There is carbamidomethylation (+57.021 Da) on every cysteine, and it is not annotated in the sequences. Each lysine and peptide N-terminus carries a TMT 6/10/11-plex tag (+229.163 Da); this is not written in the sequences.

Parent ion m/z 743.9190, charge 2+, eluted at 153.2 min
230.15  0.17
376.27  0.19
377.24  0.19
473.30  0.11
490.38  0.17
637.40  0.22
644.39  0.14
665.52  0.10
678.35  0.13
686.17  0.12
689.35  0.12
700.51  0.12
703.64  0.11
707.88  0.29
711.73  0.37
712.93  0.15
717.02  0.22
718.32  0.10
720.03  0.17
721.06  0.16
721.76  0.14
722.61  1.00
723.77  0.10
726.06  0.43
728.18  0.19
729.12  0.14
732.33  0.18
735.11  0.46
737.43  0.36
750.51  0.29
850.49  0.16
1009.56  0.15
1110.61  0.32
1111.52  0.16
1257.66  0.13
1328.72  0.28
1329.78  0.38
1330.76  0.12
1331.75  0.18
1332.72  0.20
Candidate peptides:
1) FTGSDIFNK, probability 0.99
PTMs: only the fixed ones
Chemical formula: C63[13C]8H109N13[15N]2O19
Calculated monoisotopic mass: 1485.8233 Da
Mass error: +0.1 ppm
Cleavages seen: 6 of 8
Source protein: DNA polymerase beta (Polb, Q8K409)
Residues: 272-280
Neutral mass: 1485.823 Da
Residues the ladder does not order: G3-D5
Annotated peaks:
ion	m/z
y1+	376.27
b1+	377.24
y2-NH3+	473.30
y2+	490.38
y3+	637.40
parent-H2O++	735.11
b5+	737.43
y4+	750.51
b6+	850.49
y7+	1009.56
y8+	1110.61

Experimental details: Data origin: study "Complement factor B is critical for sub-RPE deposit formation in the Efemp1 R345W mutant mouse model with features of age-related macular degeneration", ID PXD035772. Biological source: Mus musculus. Enzyme: trypsin. Spectra from Orbitrap Fusion Lumos, fragmentation method CID. Fragment m/z values are accurate only to about 0.5.